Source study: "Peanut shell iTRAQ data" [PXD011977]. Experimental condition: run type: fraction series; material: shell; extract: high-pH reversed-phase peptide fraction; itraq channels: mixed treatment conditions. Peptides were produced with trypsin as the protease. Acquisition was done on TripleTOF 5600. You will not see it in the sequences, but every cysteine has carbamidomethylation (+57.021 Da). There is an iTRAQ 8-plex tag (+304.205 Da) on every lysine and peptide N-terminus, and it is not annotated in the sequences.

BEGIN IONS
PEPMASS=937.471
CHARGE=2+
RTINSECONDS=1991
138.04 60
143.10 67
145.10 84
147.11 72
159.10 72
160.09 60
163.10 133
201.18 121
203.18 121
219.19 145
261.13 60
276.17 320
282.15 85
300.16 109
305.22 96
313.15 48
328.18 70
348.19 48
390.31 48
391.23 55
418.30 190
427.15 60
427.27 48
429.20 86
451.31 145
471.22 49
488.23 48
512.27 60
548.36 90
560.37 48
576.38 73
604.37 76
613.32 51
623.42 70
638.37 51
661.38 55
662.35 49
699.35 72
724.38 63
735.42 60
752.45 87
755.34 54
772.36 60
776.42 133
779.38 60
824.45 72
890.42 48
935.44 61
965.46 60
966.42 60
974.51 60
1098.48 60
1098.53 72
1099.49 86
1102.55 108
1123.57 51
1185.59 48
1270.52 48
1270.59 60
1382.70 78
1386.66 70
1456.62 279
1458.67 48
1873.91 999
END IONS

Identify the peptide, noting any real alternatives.
  LWGDYYFHPDTR (99%)

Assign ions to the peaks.
276.17 [y2], 418.30 [b1], 471.22 [y4-NH3], 576.38 [a2], 604.37 [b2], 755.34 [y6-NH3], 772.36 [y6], 776.42 [b4], 935.44 [y7], 1102.55 [b6], 1386.66 [b8], 1456.62 [y11], 1873.91 [p]

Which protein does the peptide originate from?
SNU114 homolog (Ahy_A01g001309, A0A445EN56), residues 367 to 378; the same sequence is also encoded elsewhere (other genes: 1).

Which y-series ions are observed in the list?
y2, y6, y7 and y11.